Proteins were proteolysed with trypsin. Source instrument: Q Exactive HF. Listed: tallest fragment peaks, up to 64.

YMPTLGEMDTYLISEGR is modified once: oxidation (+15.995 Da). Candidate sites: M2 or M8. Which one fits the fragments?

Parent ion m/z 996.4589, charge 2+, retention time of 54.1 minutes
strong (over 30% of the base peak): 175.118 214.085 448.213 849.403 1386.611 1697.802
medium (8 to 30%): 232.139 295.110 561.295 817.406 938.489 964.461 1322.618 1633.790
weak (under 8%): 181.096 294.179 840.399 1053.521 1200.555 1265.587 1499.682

The peptide is YMPTLGEM[Oxidation]DTYLISEGR, with the modification on M8. When tested against y15 2+ at 849.403, y12 at 1386.611 and y15 at 1697.802, the placement at M8 holds and the placement at M2 does not.

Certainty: near certain, 99%
Ion assignments: 175.118 -> y1; 232.139 -> y2; 295.110 -> b2; 448.213 -> y4; 561.295 -> y5; 817.406 -> y15-CH4SO 2+; 840.399 -> y15-H2O 2+; 849.403 -> y15 2+; 938.489 -> y8; 964.461 -> parent-CH4SO 2+; 1053.521 -> y9; 1200.555 -> y10; 1265.587 -> y11-CH4SO; 1322.618 -> y12-CH4SO; 1386.611 -> y12; 1499.682 -> y13; 1633.790 -> y15-CH4SO; 1697.802 -> y15